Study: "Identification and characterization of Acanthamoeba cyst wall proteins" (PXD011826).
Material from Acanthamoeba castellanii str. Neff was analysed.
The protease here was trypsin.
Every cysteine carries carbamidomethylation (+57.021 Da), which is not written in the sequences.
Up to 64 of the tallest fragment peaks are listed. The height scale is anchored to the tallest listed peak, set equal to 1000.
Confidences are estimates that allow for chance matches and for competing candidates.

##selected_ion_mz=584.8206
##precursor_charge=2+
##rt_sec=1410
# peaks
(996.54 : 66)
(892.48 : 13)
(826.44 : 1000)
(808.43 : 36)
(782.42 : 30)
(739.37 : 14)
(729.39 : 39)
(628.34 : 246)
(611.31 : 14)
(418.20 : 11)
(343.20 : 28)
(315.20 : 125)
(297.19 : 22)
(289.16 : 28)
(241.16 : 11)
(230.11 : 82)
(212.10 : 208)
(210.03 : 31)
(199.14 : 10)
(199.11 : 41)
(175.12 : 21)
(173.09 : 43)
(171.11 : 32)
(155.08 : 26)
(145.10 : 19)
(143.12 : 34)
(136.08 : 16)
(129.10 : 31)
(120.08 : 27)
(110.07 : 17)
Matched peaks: int GL-CO 143.12, a2 145.10, b2-H2O 155.08, int GL 171.11, b2 173.09, y1 175.12, int PT 199.11, b3-H2O 212.10, b3 230.11, y3 289.16, a4 315.20, b4 343.20, y4 418.20, y6-NH3 611.31, y6 628.34, y7 729.39, y8-H2O 808.43, y8 826.44, y10 996.54
Suggested sequence: ATGLPTPLEGGR
Assignment confidence: 0.99
Elemental formula: C50H85N15O17 | Monoisotopic mass: 1167.6248 Da | Explained intensity: 90% | Bonds covered: 8 of 11 | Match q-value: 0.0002 | Source protein: Uncharacterized protein (ACA1_182020, L8HA38) | Residues: 117-128 | Species: Acanthamoeba castellanii | Neutral mass: 1167.627 Da | Residues whose order the peaks leave open: A1-T2, P7-L8